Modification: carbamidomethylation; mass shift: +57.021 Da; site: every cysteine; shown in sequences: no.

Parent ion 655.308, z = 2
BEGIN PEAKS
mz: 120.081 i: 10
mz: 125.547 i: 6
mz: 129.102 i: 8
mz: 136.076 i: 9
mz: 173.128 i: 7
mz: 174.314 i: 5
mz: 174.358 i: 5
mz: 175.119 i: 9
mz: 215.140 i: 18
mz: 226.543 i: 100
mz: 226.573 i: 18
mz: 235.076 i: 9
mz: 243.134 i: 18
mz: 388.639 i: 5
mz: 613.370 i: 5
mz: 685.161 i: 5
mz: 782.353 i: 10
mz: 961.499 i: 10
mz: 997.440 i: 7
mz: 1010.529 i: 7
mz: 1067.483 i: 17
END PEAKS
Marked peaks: y_1 at 175.119, y_6 at 782.353, y_9 at 1067.483, b_2 at 243.134, a_2 at 215.140, immonium F at 120.081
Top hit: LEADVEEFAMR
Match confidence: 90%
Other candidates: none in contention
Modifications: none
Chemical formula: C56H88N14O20S
Theoretical neutral mass: 1308.6020 Da
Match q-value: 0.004

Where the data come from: This sample is of Fomitopsis pinicola origin. Proteins run briefly into SDS-PAGE, excised as a single band, trypsin digested; peptides analysed by LC-MS/MS on an Orbitrap (Q-Exactive HF / Exploris 480). Enzyme: trypsin. MS/MS acquired on Orbitrap Exploris 480.